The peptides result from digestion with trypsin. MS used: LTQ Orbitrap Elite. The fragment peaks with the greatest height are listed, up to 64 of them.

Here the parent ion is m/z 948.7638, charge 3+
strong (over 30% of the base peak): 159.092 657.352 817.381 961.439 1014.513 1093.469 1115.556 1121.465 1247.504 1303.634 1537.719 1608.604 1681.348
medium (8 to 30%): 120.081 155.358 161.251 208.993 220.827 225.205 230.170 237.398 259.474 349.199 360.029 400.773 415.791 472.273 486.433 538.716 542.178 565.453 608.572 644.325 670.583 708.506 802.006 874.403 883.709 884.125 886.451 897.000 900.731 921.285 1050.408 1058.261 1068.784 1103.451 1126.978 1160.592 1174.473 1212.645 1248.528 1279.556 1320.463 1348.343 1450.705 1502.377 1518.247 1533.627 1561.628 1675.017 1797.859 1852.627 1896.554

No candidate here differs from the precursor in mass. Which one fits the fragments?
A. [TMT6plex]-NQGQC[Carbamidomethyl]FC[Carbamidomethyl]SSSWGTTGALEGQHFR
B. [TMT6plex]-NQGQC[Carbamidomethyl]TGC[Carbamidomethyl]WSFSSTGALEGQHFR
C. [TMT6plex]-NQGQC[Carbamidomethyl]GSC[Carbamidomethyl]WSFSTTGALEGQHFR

Answer: C

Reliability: confident
Fragment matches: Imm-F 120.081 | Imm-W 159.092 | whole tag 230.170 | b2 472.273 | y5 644.325 | b4 657.352 | b5 817.381 | b6 874.403 | y7 886.451 | b7 961.439 | y9 1014.513 | a8 1093.469 | b8-18 1103.451 | y10 1115.556 | b8 1121.465 | y12 1303.634 | y13 1450.705